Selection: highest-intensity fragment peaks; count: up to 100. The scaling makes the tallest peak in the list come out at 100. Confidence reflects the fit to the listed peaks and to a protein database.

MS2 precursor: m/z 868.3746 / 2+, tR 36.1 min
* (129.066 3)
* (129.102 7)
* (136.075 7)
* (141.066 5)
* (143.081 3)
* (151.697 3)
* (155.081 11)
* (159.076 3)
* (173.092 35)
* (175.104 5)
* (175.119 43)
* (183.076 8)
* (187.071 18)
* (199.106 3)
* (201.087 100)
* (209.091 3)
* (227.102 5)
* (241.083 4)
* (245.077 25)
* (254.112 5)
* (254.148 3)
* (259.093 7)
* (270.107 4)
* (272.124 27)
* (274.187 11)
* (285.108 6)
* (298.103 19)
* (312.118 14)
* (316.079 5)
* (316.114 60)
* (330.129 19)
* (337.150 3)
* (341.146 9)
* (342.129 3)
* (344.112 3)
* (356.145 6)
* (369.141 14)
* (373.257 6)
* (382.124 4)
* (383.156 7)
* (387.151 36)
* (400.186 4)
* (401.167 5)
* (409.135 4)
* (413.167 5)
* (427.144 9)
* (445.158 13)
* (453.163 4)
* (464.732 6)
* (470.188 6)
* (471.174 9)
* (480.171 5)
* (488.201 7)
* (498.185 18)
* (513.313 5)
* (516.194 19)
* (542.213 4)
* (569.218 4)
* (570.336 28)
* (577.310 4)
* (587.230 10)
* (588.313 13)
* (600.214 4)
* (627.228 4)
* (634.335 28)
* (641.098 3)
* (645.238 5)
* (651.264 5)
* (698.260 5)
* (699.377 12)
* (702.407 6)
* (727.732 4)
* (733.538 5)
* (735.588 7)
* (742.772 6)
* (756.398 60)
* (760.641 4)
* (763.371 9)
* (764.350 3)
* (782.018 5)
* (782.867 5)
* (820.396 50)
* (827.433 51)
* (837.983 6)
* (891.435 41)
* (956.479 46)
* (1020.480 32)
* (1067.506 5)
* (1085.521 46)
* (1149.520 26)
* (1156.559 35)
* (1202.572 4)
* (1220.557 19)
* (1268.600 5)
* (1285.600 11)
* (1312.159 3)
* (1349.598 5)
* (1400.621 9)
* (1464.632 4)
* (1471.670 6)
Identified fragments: 175.119 -> y1; 274.187 -> y2; 373.257 -> y3; 577.310 -> y5; 634.335 -> y6; 763.371 -> y7; 820.396 -> y8; 891.435 -> y9; 1020.480 -> y10; 1149.520 -> y11; 1220.557 -> y12; 1349.598 -> y13; 1464.632 -> y14; 201.087 -> b2; 272.124 -> b3; 387.151 -> b4; 516.194 -> b5; 587.230 -> b6; 513.313 -> y5-CH4SO; 570.336 -> y6-CH4SO; 699.377 -> y7-CH4SO; 756.398 -> y8-CH4SO; 827.433 -> y9-CH4SO; 956.479 -> y10-CH4SO; 1085.521 -> y11-CH4SO; 1156.559 -> y12-CH4SO; 1285.600 -> y13-CH4SO; 1400.621 -> y14-CH4SO; 1471.670 -> y15-CH4SO; 183.076 -> b2-H2O; 254.112 -> b3-H2O; 369.141 -> b4-H2O; 498.185 -> b5-H2O; 569.218 -> b6-H2O; 698.260 -> b7-H2O; 173.092 -> a2; 488.201 -> a5; 129.066 -> AG internal; 159.076 -> AD-CO internal; 187.071 -> AD internal; 241.083 -> EE-H2O internal; 245.077 -> DE internal; 259.093 -> EE internal; 298.103 -> EAD-H2O internal; 312.118 -> EAE-H2O internal; 316.114 -> EAD internal; 330.129 -> EAE internal; 401.167 -> AEEA internal; 445.158 -> EADE internal
Call: AEADEAEEAGEGGM[Oxidation]VVR (99%)
Monoisotopic mass: 1734.7367 Da
Mass error: -1.2 ppm
Intensity explained: 80%
Bonds covered: 14 of 16
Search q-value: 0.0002
Observed mass: 1734.735 Da

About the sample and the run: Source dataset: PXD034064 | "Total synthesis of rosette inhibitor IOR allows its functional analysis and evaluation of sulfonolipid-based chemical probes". The digestion used trypsin.